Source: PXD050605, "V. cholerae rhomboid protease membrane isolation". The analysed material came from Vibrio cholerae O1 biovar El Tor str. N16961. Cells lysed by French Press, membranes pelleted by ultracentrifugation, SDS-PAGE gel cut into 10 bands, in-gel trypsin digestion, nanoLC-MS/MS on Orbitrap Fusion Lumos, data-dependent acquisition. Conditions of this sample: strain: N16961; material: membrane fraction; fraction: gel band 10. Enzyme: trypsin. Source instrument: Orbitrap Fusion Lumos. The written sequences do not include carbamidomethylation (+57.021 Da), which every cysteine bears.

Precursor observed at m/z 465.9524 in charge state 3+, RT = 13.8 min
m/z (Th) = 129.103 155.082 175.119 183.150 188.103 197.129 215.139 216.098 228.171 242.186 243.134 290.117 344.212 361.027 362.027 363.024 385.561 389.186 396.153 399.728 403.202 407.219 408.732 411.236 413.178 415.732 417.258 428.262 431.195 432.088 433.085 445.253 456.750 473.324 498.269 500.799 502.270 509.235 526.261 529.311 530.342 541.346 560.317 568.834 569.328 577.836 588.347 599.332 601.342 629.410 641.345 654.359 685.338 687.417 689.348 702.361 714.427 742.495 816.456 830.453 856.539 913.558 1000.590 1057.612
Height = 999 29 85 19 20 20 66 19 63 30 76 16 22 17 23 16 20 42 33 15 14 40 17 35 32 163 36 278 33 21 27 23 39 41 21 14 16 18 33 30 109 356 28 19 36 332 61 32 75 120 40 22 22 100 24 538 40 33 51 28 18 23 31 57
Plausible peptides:
#1 IKPGSGNIVINKR (prob. 99%)
Mods: none | Elemental formula: C61H110N20O17 | Monoisotopic mass: 1394.8358 Da | Explained intensity: 23% | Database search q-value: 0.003 | From protein: Small ribosomal subunit protein uS9 (rpsI, Q9KUF0) | Position in protein: 21-33 | Species: Vibrio cholerae | Peptide ends: one end was not made by the enzyme
Fragment ions:
175.119 → y1+
417.258 → y3+
530.342 → y4+
629.410 → y5+
742.495 → y6+
856.539 → y7+
913.558 → y8+
1000.590 → y9+
500.799 → y9++
1057.612 → y10+
529.311 → y10++
577.836 → y11++
385.561 → y11+++
242.186 → b2+
654.359 → b7+
568.834 → y11-H2O++
569.328 → y11-NH3++
413.178 → int PGSGN
526.261 → int PGSGNI